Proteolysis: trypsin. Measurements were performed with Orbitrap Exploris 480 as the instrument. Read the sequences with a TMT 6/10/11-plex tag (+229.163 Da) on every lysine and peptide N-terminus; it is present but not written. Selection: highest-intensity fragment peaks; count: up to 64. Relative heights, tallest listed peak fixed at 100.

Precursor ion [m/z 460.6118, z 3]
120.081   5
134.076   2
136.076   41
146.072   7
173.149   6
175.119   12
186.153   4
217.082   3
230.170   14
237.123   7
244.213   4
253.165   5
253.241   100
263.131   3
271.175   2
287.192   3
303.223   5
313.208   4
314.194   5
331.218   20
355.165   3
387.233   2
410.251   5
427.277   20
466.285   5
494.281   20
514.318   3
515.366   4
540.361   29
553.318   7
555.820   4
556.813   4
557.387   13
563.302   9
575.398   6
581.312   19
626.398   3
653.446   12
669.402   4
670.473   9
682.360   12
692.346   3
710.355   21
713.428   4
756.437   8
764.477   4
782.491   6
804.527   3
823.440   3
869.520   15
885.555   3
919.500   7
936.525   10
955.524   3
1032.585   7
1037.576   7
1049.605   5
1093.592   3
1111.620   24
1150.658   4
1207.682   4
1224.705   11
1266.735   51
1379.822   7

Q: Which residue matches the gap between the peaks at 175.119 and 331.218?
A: The residue matching the gap of 156.099 is arginine (R), residue mass 156.101.

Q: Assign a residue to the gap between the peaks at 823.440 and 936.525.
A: The step is 113.085; leucine or isoleucine (L/I) has residue mass 113.084 and matches it.

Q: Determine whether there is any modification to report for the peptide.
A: Yes. Present: deamidation on Q5.

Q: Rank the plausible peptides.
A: {"LSYTQ[Deamidated]LLRR": 0.99}

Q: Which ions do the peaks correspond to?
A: [(175.119, "y1"), (331.218, "y2"), (557.387, "y4"), (1037.576, "y8"), (823.440, "b5"), (936.525, "b6"), (1049.605, "b7"), (313.208, "y2-H2O"), (314.194, "y2-NH3"), (427.277, "y3-NH3"), (540.361, "y4-NH3"), (669.402, "y5-NH3"), (919.500, "b6-NH3"), (1032.585, "b7-NH3"), (1379.822, "p"), (136.076, "immonium Y"), (230.170, "tag ion")]

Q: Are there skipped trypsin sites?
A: 1, located after R8.

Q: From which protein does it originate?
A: Plectin (PLEC, Q15149), residues 3992 to 4000.